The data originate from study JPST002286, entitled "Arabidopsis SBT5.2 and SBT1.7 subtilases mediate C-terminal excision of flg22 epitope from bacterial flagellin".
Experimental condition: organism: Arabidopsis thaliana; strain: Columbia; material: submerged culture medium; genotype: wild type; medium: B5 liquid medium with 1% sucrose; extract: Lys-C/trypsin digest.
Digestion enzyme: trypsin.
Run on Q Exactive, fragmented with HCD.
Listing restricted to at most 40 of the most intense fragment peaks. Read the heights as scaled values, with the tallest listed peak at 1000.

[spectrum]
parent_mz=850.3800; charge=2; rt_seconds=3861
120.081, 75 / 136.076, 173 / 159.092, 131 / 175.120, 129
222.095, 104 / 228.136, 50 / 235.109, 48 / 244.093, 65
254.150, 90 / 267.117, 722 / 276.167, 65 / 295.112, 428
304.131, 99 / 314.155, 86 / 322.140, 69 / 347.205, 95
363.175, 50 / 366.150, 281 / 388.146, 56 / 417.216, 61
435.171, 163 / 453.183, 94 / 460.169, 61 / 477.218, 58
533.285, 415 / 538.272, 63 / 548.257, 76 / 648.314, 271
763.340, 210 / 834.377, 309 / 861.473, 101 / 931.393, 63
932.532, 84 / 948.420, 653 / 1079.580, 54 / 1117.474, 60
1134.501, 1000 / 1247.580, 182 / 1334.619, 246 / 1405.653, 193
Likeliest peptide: MYASLWNADDWATR
Estimated confidence: 0.99
Mods: none | Chemical formula: C76H106N20O23S | Mass error: -0.3 ppm | Explained intensity: 85% | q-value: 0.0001 | Protein match: Xyloglucan endotransglucosylase/hydrolase protein 24 (XTH24, P24806) | Observed mass: 1698.745 Da | Residues whose order the peaks leave open: M1-Y2
Identified fragments:
| m/z | ion |
|---|---|
| 175.120 | y(1) |
| 276.167 | y(2) |
| 347.205 | y(3) |
| 533.285 | y(4) |
| 648.314 | y(5) |
| 763.340 | y(6) |
| 834.377 | y(7) |
| 948.420 | y(8) |
| 1134.501 | y(9) |
| 1247.580 | y(10) |
| 1334.619 | y(11) |
| 1405.653 | y(12) |
| 295.112 | b(2) |
| 366.150 | b(3) |
| 453.183 | b(4) |
| 931.393 | y(8)-NH3 |
| 1117.474 | y(9)-NH3 |
| 435.171 | b(4)-H2O |
| 548.257 | b(5)-H2O |
| 267.117 | a(2) |
| 235.109 | internal-YA |
| 304.131 | internal-YAS-H2O |
| 322.140 | internal-YAS |
| 136.076 | immonium Y |
| 159.092 | immonium W |